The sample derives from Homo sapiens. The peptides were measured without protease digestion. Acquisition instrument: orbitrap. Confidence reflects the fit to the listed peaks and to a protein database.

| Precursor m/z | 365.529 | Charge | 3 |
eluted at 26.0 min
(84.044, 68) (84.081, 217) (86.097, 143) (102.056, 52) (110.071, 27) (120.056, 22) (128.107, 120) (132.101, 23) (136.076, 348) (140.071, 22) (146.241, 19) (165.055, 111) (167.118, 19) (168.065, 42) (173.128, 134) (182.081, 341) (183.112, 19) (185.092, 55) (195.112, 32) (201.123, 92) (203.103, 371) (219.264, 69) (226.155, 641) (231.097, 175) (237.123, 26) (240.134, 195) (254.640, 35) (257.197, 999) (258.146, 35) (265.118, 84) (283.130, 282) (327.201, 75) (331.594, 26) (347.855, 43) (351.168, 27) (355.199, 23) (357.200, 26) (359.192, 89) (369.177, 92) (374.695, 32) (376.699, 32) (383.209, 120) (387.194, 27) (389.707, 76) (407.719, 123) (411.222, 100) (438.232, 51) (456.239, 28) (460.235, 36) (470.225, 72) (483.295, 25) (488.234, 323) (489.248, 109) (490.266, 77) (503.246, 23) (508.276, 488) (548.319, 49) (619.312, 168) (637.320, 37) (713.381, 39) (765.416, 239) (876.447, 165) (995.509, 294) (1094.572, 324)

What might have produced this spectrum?
VTEKEPKTY
Certainty: confident

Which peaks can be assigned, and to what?
182.08	y1
283.13	y2
411.22	y3
508.28	y4
254.64	y4++
637.32	y5
765.42	y6
383.21	y6++
995.51	y8
201.12	b2
265.12	y2-H2O
490.27	y4-H2O
619.31	y5-H2O
374.70	y6-NH3++
876.45	y7-H2O
489.25	y8-H2O++
183.11	b2-H2O
173.13	a2
1094.57	p
327.20	PKT internal
355.20	KEP internal
359.19	TEK internal
483.30	KEPK internal
488.23	TEKE internal
84.04	imm(E-H2O)
84.08	imm(K-NH3)
102.06	imm(E)
136.08	imm(Y)

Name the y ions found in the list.
y1, y2, y3, y4, y5, y6 and y8.